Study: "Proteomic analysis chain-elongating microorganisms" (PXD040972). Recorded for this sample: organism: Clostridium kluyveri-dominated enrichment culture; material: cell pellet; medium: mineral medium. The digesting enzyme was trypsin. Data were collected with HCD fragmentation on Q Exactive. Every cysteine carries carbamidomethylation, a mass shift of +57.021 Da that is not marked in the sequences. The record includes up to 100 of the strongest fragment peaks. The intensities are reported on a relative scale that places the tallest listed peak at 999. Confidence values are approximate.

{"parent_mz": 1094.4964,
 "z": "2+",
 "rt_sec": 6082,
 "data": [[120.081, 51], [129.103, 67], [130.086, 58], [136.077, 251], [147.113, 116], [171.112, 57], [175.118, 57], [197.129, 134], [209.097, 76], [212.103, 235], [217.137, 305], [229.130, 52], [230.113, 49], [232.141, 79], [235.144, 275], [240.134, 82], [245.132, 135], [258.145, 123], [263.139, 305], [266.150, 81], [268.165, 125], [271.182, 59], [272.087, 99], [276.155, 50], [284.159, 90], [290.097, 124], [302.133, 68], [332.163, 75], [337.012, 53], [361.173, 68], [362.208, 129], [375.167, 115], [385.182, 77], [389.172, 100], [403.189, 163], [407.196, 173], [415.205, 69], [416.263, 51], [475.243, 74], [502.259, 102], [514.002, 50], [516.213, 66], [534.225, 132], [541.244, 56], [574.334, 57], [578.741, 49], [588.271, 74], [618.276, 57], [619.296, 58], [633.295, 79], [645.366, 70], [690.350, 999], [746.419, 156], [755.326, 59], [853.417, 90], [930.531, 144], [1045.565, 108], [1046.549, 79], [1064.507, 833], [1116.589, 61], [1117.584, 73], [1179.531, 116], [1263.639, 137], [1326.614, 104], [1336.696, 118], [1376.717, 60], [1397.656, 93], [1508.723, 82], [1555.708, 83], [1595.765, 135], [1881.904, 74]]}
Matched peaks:
  147.113 y(1)
  276.155 y(2)
  407.196 y(3)
  690.350 y(6)
  853.417 y(7)
  1064.507 y(9)
  1179.531 y(10)
  1326.614 y(11)
  1397.656 y(12)
  1555.708 y(14)
  245.132 b(2)
  332.163 b(3)
  534.225 b(5)
  633.295 b(6)
  129.103 y(1)-H2O
  130.086 y(1)-NH3
  258.145 y(2)-H2O
  516.213 b(5)-H2O
  217.137 a(2)
  212.103 internal PN
  230.113 internal SAA
  266.150 internal PSV-H2O
  272.087 internal SSD-H2O
  284.159 internal PSV
  290.097 internal SSD
  302.133 internal SDV
  375.167 internal PNY
  120.081 Imm-F
  136.077 Imm-Y
Peptide call: MLSSDVSAAFDPNYPSVMEK
Conf.: near certain
Modified residues: none
Calculated monoisotopic mass: 2186.9864 Da
Precursor mass error: -3.7 ppm
Explained intensity: 55%
Order not shown by the fragments: M1-L2, S4-D5, S7-A8, P12-N13, P15-V17